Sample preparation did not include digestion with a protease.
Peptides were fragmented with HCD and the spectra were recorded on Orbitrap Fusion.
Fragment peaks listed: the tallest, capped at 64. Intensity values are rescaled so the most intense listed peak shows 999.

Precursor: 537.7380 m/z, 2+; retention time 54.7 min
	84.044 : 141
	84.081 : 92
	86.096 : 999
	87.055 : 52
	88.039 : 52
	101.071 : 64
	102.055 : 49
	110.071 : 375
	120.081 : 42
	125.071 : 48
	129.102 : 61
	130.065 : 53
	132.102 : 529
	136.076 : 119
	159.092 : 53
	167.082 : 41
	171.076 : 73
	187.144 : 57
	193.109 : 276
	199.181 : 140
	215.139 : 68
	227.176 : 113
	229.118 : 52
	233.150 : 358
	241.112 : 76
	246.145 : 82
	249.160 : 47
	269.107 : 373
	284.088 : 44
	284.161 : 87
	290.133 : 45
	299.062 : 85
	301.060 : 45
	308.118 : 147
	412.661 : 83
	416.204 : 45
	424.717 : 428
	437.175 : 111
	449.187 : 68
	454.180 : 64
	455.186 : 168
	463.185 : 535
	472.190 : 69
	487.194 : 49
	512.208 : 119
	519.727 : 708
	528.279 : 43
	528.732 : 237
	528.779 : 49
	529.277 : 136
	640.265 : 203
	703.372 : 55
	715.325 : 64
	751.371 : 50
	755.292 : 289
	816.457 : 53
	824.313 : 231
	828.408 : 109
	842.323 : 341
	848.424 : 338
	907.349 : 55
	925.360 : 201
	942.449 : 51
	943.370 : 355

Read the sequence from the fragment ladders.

Precursor m/z 537.7380, charge 2+, neutral mass 1073.461 Da.

b ladder, starting at 1.007 for a proton, read from the N-terminus:
b2 269.107: +268.100 = a gap that fits H + M (order open)
b3 455.186: +186.079 = W
b4 512.208: +57.022 = G
b5 640.265: +128.057 = Q
b6 755.292: +115.027 = D
b7 842.323: +87.031 = S
b8 943.370: +101.047 = T
Difference between MH+ less water and the last b ion: 113.09 = L/I

Sequence with mass gaps: [gap 268.100]WGQDSTL. I and L are not distinguished.

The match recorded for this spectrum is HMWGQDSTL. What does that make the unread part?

Gap 268.100 -> HM (268.099)
Peptide mass: 1073.460 Da (calculated).

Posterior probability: 0.99
Explained peaks:
y1+	132.102
y2+	233.150
b2+	269.107
b3+	455.186
b4+	512.208
b5+	640.265
b6+	755.292
b7+	842.323
b8+	943.370
b8++	472.190
y2-H2O+	215.139
b3-H2O+	437.175
b7-H2O+	824.313
b7-H2O++	412.661
b8-H2O+	925.360
b8-H2O++	463.185
a2+	241.112
precursor-H2O++	528.732
internal WGQD	487.194
imm Q-NH3	84.044
imm L/I	86.096
imm D	88.039
imm Q	101.071
imm H	110.071
imm W	159.092